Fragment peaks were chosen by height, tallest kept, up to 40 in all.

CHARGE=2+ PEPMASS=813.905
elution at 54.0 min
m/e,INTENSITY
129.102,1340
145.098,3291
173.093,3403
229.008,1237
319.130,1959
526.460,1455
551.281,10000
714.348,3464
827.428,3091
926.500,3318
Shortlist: {"TAENGDLVLYPGSYK": "fairly high"}
PTMs: none
Calculated mass: 1625.7937 Da
Explained intensity: 86%
Bond coverage: 5 of 14
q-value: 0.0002
Protein: Probable exo-1,4-beta-xylosidase bxlB (bxlB, Q2TYT2)
Location: 741-755
Observed mass: 1625.795 Da
Ions assigned: 551.28 [y5] | 714.35 [y6] | 173.09 [b2] | 926.50 [y8] | 145.10 [a2] | 827.43 [y7] | 129.10 [y1-H2O]

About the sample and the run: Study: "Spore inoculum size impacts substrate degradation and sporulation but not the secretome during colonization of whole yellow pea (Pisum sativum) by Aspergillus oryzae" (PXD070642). The study covers Lathyrus oleraceus and Aspergillus oryzae RIB40. Experimental condition: material: aqueous extract of colonized pea; time: 7 days; medium: whole yellow pea (solid-state fermentation). Digestion of the proteins employed trypsin. Instrument for these spectra: Orbitrap Exploris 480.